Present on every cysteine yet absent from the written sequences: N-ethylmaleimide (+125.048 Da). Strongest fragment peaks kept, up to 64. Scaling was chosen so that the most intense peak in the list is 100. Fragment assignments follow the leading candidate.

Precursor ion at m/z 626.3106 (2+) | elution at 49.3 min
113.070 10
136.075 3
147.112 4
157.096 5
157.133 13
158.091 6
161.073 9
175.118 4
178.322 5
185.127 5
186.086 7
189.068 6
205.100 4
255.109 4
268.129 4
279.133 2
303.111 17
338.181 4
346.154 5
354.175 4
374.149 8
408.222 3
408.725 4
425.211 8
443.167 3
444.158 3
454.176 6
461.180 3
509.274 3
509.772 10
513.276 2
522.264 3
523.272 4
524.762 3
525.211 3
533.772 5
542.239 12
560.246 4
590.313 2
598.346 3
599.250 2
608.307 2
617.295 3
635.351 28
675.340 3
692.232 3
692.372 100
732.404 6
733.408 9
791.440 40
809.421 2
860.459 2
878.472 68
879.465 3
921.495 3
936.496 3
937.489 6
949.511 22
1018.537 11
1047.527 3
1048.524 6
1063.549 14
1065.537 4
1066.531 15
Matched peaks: y1 175.118, y2 338.181, y3 425.211, y5 635.351, y6 692.372, y7 791.440, y8 878.472, y9 949.511, y10 1063.549, b2 189.068, b3 303.111, b4 374.149, b5 461.180, b6 560.246, y1-NH3 158.091, y6-NH3 675.340, y8-H2O 860.459, y10-H2O²⁺ 523.272, b5-H2O 443.167, b5-NH3 444.158, b6-H2O 542.239, a2 161.073, a4 346.154, int VG 157.096, int NA 186.086, Imm-Y 136.075
Proposed peptides:
#1 GMNASVGPLSYR	secure
Modified residues: none
Chemical formula: C53H86N16O17S
Precursor error: -0.9 ppm
Bond coverage: 9 of 11
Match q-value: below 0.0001
Observed mass: 1250.607 Da
Residues the ladder does not order: G1-M2, P8-L9

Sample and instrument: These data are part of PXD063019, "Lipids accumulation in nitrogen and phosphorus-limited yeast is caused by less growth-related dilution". The study covers Yarrowia lipolytica and Rhodotorula toruloides. Sample conditions: strain: IFO0880; material: cells; method: label-free data-dependent acquisition, Orbitrap Fusion Lumos. Digest: trypsin. Fragmentation method: HCD.